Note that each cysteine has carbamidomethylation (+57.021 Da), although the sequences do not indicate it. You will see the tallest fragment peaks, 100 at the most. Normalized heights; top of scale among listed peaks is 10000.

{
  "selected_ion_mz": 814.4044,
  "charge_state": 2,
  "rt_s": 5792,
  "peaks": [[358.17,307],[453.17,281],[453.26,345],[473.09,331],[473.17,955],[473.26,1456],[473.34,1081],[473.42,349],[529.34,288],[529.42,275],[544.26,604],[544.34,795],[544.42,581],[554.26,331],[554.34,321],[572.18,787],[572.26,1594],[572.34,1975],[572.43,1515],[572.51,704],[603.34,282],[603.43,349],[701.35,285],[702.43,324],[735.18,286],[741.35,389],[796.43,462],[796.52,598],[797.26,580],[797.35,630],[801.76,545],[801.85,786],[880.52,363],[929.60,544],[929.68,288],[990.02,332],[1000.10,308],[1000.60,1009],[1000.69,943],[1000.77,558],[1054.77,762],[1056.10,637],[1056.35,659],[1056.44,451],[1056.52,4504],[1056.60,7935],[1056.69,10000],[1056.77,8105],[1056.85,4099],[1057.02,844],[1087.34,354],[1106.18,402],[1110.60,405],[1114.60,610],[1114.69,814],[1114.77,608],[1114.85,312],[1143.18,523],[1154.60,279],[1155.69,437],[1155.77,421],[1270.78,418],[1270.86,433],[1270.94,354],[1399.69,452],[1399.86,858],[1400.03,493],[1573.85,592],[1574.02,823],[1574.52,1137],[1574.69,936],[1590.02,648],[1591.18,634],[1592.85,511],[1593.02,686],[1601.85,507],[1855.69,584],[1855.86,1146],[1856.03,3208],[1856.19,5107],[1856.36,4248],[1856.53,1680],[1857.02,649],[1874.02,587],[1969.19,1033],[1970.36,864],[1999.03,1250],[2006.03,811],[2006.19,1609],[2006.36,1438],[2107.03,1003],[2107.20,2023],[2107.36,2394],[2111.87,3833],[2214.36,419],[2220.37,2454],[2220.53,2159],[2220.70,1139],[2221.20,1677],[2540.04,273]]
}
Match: DIEDVPQEVQ(deam)DVLK
Reliability: 60%
Ions assigned: y(5) 603.43, y(6) 702.43, y(9) 1056.69, y(10) 1155.69, y(11) 1270.86, y(12) 1399.86, b(3) 358.17, b(4) 473.26, b(5) 572.34, b(7) 797.35, b(10) 1154.60, b(5)-H2O 554.26, a(5) 544.34

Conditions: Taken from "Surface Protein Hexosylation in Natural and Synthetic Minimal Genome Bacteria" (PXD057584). Species listed for the study: Mycoplasmoides genitalium G37 and Mycoplasma mycoides subsp. capri str. GM12. Stationary-phase cells grown in SP4 with maltose, PBS-washed, osmotically lysed, membranes pelleted at 36,000 x g; Rapigest, reduction/alkylation, trypsin/Lys-C digest, C18 cleanup; nanoLC C18 on Orbitrap Velos Pro, top-18 CID DDA. Conditions of this sample: strain: JCVI-Syn3A; material: membrane-enriched cell fraction; genotype: synthetic minimal genome; medium: SP4 medium with 3 mg/mL maltose; time: stationary phase; extract: trypsin/Lys-C digest, C18 cleanup. Proteins were digested with trypsin. MS/MS acquired on LTQ Orbitrap Velos Pro. Expect fragment mass errors of up to 0.5 m/z.